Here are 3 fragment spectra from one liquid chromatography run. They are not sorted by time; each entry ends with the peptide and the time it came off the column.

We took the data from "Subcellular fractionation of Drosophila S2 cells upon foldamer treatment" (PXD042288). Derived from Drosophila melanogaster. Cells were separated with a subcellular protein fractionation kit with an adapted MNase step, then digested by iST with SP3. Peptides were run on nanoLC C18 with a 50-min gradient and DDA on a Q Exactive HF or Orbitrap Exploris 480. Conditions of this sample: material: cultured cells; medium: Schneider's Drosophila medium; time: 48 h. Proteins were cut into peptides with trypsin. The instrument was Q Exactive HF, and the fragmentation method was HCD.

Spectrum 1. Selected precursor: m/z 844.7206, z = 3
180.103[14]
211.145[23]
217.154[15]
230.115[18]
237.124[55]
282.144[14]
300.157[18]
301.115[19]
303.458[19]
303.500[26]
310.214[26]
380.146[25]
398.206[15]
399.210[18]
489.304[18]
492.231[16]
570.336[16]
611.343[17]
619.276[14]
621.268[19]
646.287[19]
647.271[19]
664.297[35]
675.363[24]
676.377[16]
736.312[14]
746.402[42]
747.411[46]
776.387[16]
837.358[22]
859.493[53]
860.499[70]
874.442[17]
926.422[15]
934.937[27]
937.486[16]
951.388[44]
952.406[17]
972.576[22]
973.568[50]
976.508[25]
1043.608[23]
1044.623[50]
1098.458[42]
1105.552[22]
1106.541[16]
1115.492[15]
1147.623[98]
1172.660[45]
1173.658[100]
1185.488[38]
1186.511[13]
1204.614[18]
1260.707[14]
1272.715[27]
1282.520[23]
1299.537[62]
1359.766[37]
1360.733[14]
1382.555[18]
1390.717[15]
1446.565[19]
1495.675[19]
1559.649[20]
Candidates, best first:
- TYDANVPLVLM(ox)NSFNTDEDTEK [99%]
Peak identities:
y_3-H2O 2+	180.103
a_2	237.124
internal DAN	301.115
internal VPL	310.214
b_3	380.146
y_4	492.231
internal PLVLM(ox)	570.336
y_5	621.268
b_6-H2O	646.287
b_6-NH3	647.271
b_6	664.297
y_6	736.312
y_7	837.358
b_8	874.442
y_16-NH3 2+	926.422
y_16 2+	934.937
y_8	951.388
y_9	1098.458
y_10	1185.488
y_11-NH3	1282.520
y_11	1299.537
y_12	1446.565
y_13	1559.649
Further peaks fit a co-eluting peptide: EAVELPLTHFELYK (2+), giving b_3 300.157, y_7 937.486, y_9 1147.623, y_10 1260.707
Recorded at 56.9 min

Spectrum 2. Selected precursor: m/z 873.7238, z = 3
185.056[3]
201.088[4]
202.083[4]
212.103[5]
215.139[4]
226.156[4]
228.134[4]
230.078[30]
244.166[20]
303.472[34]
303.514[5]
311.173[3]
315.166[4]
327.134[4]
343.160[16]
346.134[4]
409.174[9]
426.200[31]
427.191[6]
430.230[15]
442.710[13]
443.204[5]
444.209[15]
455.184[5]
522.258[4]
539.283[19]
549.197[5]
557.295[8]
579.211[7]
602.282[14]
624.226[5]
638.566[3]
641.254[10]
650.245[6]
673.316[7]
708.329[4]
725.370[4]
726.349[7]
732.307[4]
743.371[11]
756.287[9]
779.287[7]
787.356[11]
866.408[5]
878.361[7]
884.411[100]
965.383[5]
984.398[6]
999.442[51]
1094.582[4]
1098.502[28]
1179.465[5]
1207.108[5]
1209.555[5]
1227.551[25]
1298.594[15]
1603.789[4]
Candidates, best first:
- DNLTLWTSDM(ox)QAEVDPNAGDGEPK [99%]
Peak identities:
internal AE	201.088
a_2	202.083
internal PN	212.103
internal LT	215.139
y_2-H2O	226.156
internal NL	228.134
b_2	230.078
y_2	244.166
a_3	315.166
b_3	343.160
b_4-H2O	426.200
y_4	430.230
y_9 2+	442.710
b_4	444.209
b_5-H2O	539.283
b_5	557.295
y_6	602.282
y_7	673.316
b_6-H2O	725.370
b_6-NH3	726.349
b_6	743.371
y_8	787.356
y_9-H2O	866.408
y_9	884.411
y_10	999.442
y_11	1098.502
y_12-H2O	1209.555
y_12	1227.551
y_13	1298.594
Recorded at 54.1 min

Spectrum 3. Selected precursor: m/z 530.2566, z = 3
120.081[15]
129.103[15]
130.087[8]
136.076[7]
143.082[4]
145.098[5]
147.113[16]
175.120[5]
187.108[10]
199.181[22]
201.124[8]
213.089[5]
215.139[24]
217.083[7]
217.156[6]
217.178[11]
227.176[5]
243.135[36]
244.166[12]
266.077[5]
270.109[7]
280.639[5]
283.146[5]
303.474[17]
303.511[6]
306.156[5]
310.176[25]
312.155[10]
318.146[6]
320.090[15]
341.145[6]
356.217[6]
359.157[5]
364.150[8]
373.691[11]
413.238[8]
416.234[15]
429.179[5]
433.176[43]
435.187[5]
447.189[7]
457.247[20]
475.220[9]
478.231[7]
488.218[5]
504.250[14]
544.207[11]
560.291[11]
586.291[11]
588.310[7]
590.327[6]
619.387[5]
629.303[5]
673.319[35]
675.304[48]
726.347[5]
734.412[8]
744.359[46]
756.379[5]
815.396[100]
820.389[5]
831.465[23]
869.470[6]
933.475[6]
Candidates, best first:
- IEIGM(ox)DVAASEFYK [99%]
Peak identities:
imm(F)	120.081
y_1-H2O	129.103
y_1-NH3	130.087
imm(Y)	136.076
internal AA	143.082
y_1	147.113
a_2	215.139
internal SE	217.083
b_2	243.135
y_2	310.176
internal IGM(ox)	318.146
internal GM(ox)D	320.090
b_3	356.217
internal AASE	359.157
internal SEF	364.150
b_4	413.238
internal IGM(ox)D	433.176
internal ASEF	435.187
internal EIGM(ox)	447.189
y_3	457.247
y_4	586.291
y_5	673.319
b_6	675.304
y_6-H2O	726.347
y_6	744.359
y_7	815.396
Recorded at 50.9 min